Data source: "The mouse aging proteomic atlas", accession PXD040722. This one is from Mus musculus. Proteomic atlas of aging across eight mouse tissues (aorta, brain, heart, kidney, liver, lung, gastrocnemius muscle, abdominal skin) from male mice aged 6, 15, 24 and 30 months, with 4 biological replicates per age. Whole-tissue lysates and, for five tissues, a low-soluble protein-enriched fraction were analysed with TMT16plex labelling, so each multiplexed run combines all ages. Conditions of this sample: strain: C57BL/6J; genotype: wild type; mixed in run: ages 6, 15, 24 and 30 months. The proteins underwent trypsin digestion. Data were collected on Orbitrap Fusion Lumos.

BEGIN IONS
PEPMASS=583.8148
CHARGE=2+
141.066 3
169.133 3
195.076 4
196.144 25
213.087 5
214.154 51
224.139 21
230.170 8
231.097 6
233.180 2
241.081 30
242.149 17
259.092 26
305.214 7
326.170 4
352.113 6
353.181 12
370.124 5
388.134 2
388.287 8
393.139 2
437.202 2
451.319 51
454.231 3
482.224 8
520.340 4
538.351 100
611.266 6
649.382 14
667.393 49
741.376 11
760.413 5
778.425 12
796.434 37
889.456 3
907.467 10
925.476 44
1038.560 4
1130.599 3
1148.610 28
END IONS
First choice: QLEEESK(+304.21) (confidence 99%)
PTMs: a TMTpro tag on K7
Calculated mass: 1165.6151 Da
Bonds covered: 6 of 6
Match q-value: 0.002
Observed mass: 1165.615 Da
Order taken from the database: none
What each peak is:
451.319	y1 +K(+304.21)
538.351	y2 +S
667.393	y3 +E
796.434	y4 +E
925.476	y5 +E
1038.560	y6 +L
242.149	b2 +QL
520.340	y2-H2O
649.382	y3-H2O
778.425	y4-H2O
907.467	y5-H2O
224.139	b2-H2O
353.181	b3-H2O
482.224	b4-H2O
611.266	b5-H2O
214.154	a2
231.097	int. EE-CO
241.081	int. EE-H2O
259.092	int. EE
370.124	int. EEE-H2O
388.134	int. EEE
305.214	whole tag